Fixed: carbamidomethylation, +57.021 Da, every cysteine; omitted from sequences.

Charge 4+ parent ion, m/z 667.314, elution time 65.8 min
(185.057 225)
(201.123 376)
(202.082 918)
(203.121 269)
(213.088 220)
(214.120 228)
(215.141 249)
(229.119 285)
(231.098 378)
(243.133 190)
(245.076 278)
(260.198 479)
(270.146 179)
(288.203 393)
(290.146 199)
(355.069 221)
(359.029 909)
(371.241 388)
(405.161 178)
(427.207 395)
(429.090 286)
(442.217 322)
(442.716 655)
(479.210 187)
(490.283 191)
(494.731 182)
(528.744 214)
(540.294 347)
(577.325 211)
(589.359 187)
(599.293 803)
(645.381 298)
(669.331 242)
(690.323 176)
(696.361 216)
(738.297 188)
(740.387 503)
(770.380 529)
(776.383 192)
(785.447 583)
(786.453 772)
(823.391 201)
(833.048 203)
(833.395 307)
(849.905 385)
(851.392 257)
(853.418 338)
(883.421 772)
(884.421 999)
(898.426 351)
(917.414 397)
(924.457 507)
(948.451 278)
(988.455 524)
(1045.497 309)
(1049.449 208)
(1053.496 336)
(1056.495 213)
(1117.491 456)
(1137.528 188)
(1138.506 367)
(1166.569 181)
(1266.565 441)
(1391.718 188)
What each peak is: y2 +DR = 290.146 | y3 +H = 427.207 | y4 +L = 540.294 | y5 +E = 669.331 | y6 +T = 770.380 | y7 +M[Oxidation] = 917.414 | y8 +A = 988.455 | y8++ = 494.731 | y9 +E = 1117.491 | y16++ = 948.451 | y7-CH4SO = 853.418 | y8-CH4SO = 924.457 | y9-CH4SO = 1053.496
Candidate: AVEDINEHITDAQLEAM[Oxidation]TELHDR (0.90)
Mods: oxidation on M17; Theoretical neutral mass: 2665.2290 Da; Cleavages seen: 9 of 22; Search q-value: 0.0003; Source protein: STE20-like serine/threonine-protein kinase (SLK, Q9H2G2); Precursor neutral mass: 2665.227 Da

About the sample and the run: Species sampled: Homo sapiens. Sample details: time: 7 h; method: label-free. Proteins were digested with trypsin. The data were collected using HCD fragmentation.